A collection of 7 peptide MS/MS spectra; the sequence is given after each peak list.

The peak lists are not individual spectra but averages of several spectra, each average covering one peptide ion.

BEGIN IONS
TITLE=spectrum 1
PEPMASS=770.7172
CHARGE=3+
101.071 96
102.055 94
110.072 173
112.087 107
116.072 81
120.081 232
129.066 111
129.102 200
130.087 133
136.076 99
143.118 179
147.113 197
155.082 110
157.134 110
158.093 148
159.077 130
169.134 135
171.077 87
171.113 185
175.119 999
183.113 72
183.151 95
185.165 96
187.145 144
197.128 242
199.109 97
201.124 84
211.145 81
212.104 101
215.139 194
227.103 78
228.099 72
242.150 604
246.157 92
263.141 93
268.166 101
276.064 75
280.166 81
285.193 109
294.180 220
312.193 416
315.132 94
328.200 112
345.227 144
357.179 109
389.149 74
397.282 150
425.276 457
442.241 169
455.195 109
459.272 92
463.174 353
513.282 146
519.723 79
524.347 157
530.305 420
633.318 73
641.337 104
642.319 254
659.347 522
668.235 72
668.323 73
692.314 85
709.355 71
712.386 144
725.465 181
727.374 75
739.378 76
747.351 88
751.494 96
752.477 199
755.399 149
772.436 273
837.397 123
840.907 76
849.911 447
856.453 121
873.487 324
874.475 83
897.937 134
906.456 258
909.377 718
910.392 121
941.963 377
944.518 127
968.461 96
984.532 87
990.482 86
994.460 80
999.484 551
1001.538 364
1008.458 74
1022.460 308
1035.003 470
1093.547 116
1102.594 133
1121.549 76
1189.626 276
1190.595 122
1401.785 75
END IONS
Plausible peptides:
1. AGLADAIC(cam)DLVSTGATLEANGLR, carrying a sodium ion in place of a proton (+21.982 Da) at an undetermined site (99%)
Protein match: ATP phosphoribosyltransferase (hisG, P60757)
Annotation: {"y1": 175.119, "y3": 345.227, "y4": 459.272, "y5": 530.305, "y6": 659.347, "y7": 772.436, "y8": 873.487, "y9": 944.518, "y10": 1001.538, "y11": 1102.594, "y12": 1189.626, "y14": 1401.785, "y16++": 849.911, "y17++": 906.456, "y18++": 941.963, "y19++": 999.484, "y20++": 1035.003, "b2": 129.066, "b3": 242.150, "b9": 909.377, "b10": 1022.460, "b11": 1121.549, "y1-NH3": 158.093, "y3-NH3": 328.200, "y4-NH3": 442.241, "y5-NH3": 513.282, "y6-H2O": 641.337, "y6-NH3": 642.319, "y7-NH3": 755.399, "y8-NH3": 856.453, "y10-NH3": 984.532, "y16-H2O++": 840.907, "y17-NH3++": 897.937, "y19-H2O++": 990.482, "a2": 101.071, "a10": 994.460, "a11": 1093.547, "int. GL-CO": 143.118, "int. TG": 159.077, "int. GL": 171.113, "int. TL-CO": 187.145, "int. TL-H2O": 197.128, "int. TL": 215.139, "int. EAN": 315.132, "int. GLAD": 357.179, "immonium E": 102.055, "immonium R-NH3": 112.087, "y8 isotope": 874.475, "b9 isotope": 910.392}

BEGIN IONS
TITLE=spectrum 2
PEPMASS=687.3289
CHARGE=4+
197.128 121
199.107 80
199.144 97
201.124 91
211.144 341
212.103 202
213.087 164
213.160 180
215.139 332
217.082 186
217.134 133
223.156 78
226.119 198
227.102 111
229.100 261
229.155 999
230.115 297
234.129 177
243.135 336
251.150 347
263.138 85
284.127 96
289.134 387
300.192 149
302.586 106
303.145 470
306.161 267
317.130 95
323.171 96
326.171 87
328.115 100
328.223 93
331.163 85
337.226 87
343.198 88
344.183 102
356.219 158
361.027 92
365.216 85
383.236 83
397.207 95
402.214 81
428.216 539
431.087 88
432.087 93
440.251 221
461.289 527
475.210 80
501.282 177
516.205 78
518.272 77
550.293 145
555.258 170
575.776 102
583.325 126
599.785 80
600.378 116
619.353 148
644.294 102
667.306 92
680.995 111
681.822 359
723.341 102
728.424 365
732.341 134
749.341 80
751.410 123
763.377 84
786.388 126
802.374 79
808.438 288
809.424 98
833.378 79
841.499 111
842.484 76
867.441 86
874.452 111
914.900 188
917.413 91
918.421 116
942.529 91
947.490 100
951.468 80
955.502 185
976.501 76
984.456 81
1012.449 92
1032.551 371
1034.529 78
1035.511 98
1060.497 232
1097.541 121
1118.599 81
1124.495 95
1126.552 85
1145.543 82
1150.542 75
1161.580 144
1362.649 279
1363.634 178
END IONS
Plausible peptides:
1. WFNADKGFGFITPDDGSKDVFVHF (90%)
PTMs: none
Annotation: {"y2": 303.145, "y3": 402.214, "y6": 763.377, "y9": 1035.511, "y9++": 518.272, "y10": 1150.542, "y10++": 575.776, "y12": 1362.649, "y12++": 681.822, "y13++": 732.341, "y7-NH3": 874.452, "y13-H2O++": 723.341, "y18-NH3++": 984.456, "b7-NH3": 802.374, "b8-NH3++": 475.210, "a2": 306.161, "y12 isotope": 1363.634}

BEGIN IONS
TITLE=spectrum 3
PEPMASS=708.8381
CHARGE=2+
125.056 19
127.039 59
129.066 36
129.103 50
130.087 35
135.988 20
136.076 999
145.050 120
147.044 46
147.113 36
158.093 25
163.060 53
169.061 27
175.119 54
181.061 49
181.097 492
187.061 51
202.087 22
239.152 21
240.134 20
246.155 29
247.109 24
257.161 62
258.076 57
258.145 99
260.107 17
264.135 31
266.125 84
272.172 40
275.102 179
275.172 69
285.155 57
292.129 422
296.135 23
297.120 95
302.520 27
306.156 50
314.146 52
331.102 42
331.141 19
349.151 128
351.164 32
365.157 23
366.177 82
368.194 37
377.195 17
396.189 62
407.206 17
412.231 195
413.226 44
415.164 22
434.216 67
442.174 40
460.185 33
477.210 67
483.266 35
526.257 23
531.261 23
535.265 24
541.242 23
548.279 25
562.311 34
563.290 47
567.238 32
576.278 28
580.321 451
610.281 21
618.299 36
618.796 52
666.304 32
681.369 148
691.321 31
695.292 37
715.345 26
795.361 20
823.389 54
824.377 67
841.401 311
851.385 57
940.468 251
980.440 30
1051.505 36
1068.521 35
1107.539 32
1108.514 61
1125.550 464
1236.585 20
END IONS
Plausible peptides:
1. YQGQVC(cam)TPAHQK (99%)
PTMs: carbamidomethylation on C6 | Protein match: Probable cyclic di-GMP phosphodiesterase PdeC (pdeC, P32701)
Annotation: {"y1": 147.113, "y2": 275.172, "y3": 412.231, "y4": 483.266, "y5": 580.321, "y6": 681.369, "y7": 841.401, "y8": 940.468, "y9": 1068.521, "y10": 1125.550, "b2": 292.129, "b3": 349.151, "b4": 477.210, "b5": 576.278, "y1-H2O": 129.103, "y1-NH3": 130.087, "y2-H2O": 257.161, "y2-NH3": 258.145, "y7-H2O": 823.389, "y7-NH3": 824.377, "y9-NH3": 1051.505, "y9-NH3++": 526.257, "y10-H2O": 1107.539, "y10-NH3": 1108.514, "y11-NH3": 1236.585, "y11-H2O++": 618.299, "y11-NH3++": 618.796, "b2-NH3": 275.102, "b3-H2O": 331.141, "b4-NH3": 460.185, "a2": 264.135, "a5": 548.279, "int. VC(cam)": 260.107, "int. HQ": 266.125, "int. GQV": 285.155, "int. PAH": 306.156, "int. QGQ": 314.146, "int. TPAH": 407.206, "int. PAHQ": 434.216, "immonium Y": 136.076}

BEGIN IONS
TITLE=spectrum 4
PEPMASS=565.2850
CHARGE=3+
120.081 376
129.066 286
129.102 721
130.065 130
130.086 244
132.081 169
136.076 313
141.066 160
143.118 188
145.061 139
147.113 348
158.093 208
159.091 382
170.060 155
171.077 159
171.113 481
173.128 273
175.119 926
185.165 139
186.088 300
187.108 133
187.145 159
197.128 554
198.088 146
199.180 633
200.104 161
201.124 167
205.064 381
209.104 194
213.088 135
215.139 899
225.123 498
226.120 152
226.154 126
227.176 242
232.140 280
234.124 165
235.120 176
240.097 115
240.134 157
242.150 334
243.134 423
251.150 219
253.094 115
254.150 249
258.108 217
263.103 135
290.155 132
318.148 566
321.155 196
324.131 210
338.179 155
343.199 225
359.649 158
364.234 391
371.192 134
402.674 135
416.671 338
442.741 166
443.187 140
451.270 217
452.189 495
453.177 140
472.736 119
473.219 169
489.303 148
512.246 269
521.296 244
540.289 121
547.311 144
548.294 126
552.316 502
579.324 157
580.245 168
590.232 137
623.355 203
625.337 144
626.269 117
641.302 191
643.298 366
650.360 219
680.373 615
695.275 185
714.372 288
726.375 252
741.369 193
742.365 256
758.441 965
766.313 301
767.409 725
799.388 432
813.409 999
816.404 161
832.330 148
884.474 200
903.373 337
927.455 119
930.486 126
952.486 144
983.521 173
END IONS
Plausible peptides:
1. WARDNVGQSGATIYR (99%)
PTMs: none
Annotation: {"y1": 175.119, "y2": 338.179, "y3": 451.270, "y4": 552.316, "y5": 623.355, "y6": 680.373, "y7": 767.409, "y9": 952.486, "b5": 643.298, "b6": 742.365, "b7": 799.388, "b8": 927.455, "y1-NH3": 158.093, "y2-NH3": 321.155, "b5-NH3": 626.269, "a6": 714.372, "int. GATI": 343.199, "immonium Y": 136.076, "immonium W": 159.091}

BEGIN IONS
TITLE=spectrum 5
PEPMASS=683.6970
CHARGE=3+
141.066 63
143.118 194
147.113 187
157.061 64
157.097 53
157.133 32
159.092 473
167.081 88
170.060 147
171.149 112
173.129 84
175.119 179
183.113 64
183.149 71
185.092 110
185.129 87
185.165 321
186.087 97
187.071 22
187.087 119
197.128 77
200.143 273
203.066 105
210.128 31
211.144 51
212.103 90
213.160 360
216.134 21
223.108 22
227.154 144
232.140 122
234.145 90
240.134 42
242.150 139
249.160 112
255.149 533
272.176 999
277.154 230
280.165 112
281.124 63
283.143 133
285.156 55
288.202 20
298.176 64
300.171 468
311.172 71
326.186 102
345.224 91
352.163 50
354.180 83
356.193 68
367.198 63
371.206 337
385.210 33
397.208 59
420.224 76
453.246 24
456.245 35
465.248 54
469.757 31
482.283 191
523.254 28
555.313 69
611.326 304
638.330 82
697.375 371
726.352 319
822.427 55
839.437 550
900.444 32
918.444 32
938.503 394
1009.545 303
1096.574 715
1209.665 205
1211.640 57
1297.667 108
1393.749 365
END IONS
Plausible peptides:
1. WLAVAN(deam)PSLSAVLDEHLGR (99%)
PTMs: deamidation on N6 | Protein match: Glycogen phosphorylase (glgP, P0AC86)
Annotation: {"y1": 175.119, "y2": 232.140, "y3": 345.224, "y4": 482.283, "y5": 611.326, "y6": 726.352, "y7": 839.437, "y7++": 420.224, "y8": 938.503, "y8++": 469.757, "y9": 1009.545, "y10": 1096.574, "y11": 1209.665, "y13": 1393.749, "y13++": 697.375, "b2": 300.171, "b3": 371.206, "b6-H2O": 638.330, "a2": 272.176, "int. PS-CO": 157.097, "int. LA-CO": 157.133, "int. PS-H2O": 167.081, "int. PS": 185.092, "int. LA": 185.129, "int. VL-CO": 185.165, "int. AN(deam)": 187.071, "int. VL": 213.160, "int. AVA": 242.150, "int. PSL-H2O": 280.165, "int. PSL": 298.176, "int. PSLS": 385.210, "int. PSLSA": 456.245, "int. PSLSAV": 555.313, "immonium W": 159.092}

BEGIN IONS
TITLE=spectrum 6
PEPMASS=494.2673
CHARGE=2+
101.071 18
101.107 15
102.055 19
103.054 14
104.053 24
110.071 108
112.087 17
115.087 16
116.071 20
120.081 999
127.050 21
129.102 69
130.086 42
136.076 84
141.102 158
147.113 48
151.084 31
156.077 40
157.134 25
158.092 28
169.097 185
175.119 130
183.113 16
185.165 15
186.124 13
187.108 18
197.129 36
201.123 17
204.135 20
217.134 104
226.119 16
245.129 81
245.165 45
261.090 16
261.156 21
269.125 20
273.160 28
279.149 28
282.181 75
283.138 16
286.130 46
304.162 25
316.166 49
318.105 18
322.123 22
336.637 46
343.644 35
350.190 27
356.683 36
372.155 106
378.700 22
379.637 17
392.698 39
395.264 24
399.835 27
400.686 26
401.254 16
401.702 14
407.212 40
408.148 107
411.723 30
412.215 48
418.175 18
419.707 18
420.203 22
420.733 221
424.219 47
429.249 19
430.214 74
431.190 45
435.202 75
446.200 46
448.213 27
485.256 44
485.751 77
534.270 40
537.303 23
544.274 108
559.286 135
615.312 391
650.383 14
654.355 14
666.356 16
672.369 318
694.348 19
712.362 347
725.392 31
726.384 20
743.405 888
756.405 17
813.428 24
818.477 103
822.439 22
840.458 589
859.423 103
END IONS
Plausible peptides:
1. FPAIIYGGK with a sodium ion in place of a proton (+21.982 Da); the site is not settled (99%)
Protein match: Large ribosomal subunit protein bL25 (rplY, P68919)
Annotation: {"y1": 169.097, "y2": 226.119, "y3": 283.138, "y4": 446.200, "y5": 559.286, "y6": 672.369, "y7": 743.405, "y8": 840.458, "y8++": 420.733, "b2": 245.129, "b3": 316.166, "b4": 429.249, "y1-H2O": 151.084, "y7-NH3": 726.384, "y8-NH3++": 412.215, "a2": 217.134, "a4": 401.254, "prec-NH3++": 485.751, "int. PAI": 282.181, "int. PAII": 395.264, "immonium K": 101.107, "immonium F": 120.081, "immonium Y": 136.076}

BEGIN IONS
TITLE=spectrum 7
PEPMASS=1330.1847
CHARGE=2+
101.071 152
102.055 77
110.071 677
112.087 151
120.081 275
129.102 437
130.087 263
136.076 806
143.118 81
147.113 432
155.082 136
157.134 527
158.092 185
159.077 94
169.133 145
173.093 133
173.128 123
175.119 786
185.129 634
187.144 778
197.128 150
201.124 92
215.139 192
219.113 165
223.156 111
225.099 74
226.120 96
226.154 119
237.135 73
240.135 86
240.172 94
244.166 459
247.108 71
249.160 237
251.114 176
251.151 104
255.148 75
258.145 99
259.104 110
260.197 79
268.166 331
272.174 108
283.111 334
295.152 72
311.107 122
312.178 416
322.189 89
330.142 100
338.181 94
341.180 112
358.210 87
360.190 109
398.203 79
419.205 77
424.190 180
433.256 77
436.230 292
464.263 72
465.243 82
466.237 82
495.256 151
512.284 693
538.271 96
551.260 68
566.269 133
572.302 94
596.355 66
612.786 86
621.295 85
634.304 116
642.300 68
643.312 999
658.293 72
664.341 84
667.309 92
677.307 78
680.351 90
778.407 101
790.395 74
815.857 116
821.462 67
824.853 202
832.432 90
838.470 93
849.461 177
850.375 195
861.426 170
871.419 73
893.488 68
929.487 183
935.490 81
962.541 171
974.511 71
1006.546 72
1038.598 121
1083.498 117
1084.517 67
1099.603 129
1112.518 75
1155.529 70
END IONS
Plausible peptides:
1. ATNTQAM(ox)IATIASGNVHIISHPGNPK (90%)
PTMs: oxidation on M7 | Protein match: Probable phosphatase YcdX (ycdX, P75914)
Annotation: {"y1": 147.113, "y2": 244.166, "y3": 358.210, "y5": 512.284, "y8": 849.461, "y9": 962.541, "y10": 1099.603, "b2": 173.093, "y1-H2O": 129.102, "y1-NH3": 130.087, "y2-H2O": 226.154, "y3-NH3": 341.180, "y4-NH3": 398.203, "y5-NH3": 495.256, "y8-NH3": 832.432, "b2-H2O": 155.082, "int. SGN": 259.104, "int. ASGN": 330.142, "int. ISH": 338.181, "int. NVHI": 464.263, "immonium Q": 101.071, "immonium H": 110.071}

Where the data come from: Sample source (organism): Escherichia coli. Peptides were fragmented with HCD.